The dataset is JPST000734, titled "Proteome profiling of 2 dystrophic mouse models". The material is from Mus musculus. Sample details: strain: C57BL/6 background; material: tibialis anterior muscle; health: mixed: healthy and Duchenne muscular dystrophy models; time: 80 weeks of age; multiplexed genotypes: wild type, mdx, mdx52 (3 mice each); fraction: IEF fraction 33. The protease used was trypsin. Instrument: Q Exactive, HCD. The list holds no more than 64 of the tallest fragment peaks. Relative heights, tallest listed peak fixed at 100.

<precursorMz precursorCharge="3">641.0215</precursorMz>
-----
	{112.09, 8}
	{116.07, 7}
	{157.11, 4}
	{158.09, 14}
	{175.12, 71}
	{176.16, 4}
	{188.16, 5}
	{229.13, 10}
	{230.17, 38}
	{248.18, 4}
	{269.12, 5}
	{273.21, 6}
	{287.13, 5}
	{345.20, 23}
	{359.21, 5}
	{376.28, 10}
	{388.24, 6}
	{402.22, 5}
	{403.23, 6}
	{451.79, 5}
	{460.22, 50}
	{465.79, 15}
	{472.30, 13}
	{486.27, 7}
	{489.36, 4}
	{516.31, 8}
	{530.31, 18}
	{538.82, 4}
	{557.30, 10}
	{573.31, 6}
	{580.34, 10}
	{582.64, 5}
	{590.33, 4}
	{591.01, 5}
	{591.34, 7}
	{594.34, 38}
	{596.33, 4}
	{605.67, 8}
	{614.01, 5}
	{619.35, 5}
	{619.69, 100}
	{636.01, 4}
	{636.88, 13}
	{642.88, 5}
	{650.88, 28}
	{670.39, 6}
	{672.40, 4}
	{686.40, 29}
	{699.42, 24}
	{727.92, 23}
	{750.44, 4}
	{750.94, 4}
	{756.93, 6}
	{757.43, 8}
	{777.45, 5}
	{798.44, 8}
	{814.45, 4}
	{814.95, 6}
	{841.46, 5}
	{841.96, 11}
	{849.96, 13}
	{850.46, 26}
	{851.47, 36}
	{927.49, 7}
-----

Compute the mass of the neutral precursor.
In daltons, 1920.043, from (m/z − 1.00728) × 3.

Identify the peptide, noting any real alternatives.
[TMT6plex]-DDLK[TMT6plex]EQLAM[Oxidation]VER
Est. probability: 99%

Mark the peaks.
112.09 = imm(R-17); 157.11 = y1-18; 158.09 = y1-17; 175.12 = y1; 230.17 = cleaved tag; 287.13 = y2-17; 345.20 = b1; 403.23 = y3; 460.22 = b2; 465.79 = b4^2+; 486.27 = y4-64; 530.31 = b5^2+; 557.30 = y5-64; 573.31 = b3; 594.34 = b6^2+; 619.69 = parent-64^3+; 650.88 = b7^2+; 670.39 = y6-64; 686.40 = b8^2+; 798.44 = y7-64; 927.49 = y8-64

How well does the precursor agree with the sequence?
By calculation the m/z is 641.0203, which means an error of +1.8 ppm.

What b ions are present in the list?
b1, b2, b3, b4, b5, b6, b7 and b8.